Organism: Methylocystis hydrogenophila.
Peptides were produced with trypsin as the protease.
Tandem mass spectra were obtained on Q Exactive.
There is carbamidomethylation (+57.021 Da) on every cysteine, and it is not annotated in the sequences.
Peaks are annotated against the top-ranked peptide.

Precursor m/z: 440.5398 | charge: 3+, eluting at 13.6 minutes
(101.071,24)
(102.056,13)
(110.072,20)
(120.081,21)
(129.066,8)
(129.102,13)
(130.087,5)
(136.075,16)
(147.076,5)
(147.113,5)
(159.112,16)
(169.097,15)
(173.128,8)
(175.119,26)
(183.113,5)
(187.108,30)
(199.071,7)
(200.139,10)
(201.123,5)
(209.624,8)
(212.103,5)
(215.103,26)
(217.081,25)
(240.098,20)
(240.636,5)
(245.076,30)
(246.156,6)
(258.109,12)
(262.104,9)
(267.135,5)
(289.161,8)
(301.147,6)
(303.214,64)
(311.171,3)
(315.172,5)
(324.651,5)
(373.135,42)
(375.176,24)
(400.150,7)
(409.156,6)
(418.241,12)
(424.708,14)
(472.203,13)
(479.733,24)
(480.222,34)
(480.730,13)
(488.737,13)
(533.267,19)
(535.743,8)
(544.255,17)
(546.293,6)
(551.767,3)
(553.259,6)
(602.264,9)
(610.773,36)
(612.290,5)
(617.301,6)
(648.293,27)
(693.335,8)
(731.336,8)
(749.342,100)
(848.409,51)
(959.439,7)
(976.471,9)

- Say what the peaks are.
  175.119 -> y1; 303.214 -> y2; 418.241 -> y3; 209.624 -> y3^2+; 533.267 -> y4; 267.135 -> y4^2+; 648.293 -> y5; 324.651 -> y5^2+; 749.342 -> y6; 375.176 -> y6^2+; 848.409 -> y7; 424.708 -> y7^2+; 976.471 -> y8; 488.737 -> y8^2+; 553.259 -> y9^2+; 610.773 -> y10^2+; 215.103 -> b2; 472.203 -> b4; 731.336 -> y6-H2O; 959.439 -> y8-NH3; 479.733 -> y8-H2O^2+; 480.222 -> y8-NH3^2+; 544.255 -> y9-H2O^2+; 602.264 -> y10-NH3^2+; 187.108 -> a2; 173.128 -> internal VT-CO; 183.113 -> internal VT-H2O; 199.071 -> internal TD-H2O; 201.123 -> internal VT; 217.081 -> internal TD; 240.098 -> internal EQ-H2O; 245.076 -> internal DE; 258.109 -> internal EQ; 373.135 -> internal DEQ; 101.071 -> imm. Q; 102.056 -> imm. E

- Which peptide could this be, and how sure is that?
  VDEQVTDDDKR, high, 99%